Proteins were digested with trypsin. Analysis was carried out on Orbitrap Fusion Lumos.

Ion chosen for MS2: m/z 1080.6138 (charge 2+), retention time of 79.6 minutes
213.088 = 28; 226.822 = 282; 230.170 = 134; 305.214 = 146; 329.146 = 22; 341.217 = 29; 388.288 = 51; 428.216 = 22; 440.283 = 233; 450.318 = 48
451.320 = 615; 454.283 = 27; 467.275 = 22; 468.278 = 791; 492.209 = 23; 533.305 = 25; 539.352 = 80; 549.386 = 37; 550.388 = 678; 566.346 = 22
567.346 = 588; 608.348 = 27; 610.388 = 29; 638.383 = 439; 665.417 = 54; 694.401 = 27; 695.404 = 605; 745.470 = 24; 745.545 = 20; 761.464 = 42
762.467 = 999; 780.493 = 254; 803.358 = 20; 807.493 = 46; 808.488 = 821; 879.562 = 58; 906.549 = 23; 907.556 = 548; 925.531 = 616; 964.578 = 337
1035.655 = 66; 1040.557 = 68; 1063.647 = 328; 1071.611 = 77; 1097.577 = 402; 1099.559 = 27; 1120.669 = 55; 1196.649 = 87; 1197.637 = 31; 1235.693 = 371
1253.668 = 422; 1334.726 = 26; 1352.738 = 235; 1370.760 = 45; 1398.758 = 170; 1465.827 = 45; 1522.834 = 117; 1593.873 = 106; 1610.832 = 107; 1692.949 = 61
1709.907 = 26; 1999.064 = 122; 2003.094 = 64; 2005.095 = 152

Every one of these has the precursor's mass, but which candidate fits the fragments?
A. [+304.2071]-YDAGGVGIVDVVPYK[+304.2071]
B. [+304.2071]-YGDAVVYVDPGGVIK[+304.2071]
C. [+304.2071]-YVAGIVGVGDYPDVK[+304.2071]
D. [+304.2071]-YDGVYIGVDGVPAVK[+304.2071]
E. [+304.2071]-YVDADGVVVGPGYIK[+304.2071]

The peptide is [+304.2071]-YVAGIVGVGDYPDVK[+304.2071] (C). Series b and y, matched ions: 4 for A, 4 for B, 27 for C, 6 for D and 6 for E.

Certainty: 99%
Fragment ions:
* 213.088 = internal PD
* 305.214 = intact tag
* 329.146 = internal GVGD
* 341.217 = internal VAGI
* 440.283 = a1
* 451.320 = y1
* 468.278 = b1
* 539.352 = a2
* 550.388 = y2
* 567.346 = b2
* 610.388 = a3
* 638.383 = b3
* 665.417 = y3
* 695.404 = b4
* 762.467 = y4
* 780.493 = a5
* 808.488 = b5
* 879.562 = a6
* 907.556 = b6
* 925.531 = y5
* 964.578 = b7
* 1035.655 = a8
* 1040.557 = y6
* 1063.647 = b8
* 1071.611 = precursor-H2O^2+
* 1097.577 = y7
* 1120.669 = b9
* 1196.649 = y8
* 1235.693 = b10
* 1253.668 = y9
* 1334.726 = y10-H2O
* 1352.738 = y10
* 1370.760 = a11
* 1398.758 = b11
* 1465.827 = y11
* 1522.834 = y12
* 1593.873 = y13
* 1610.832 = b13
* 1692.949 = y14
* 1709.907 = b14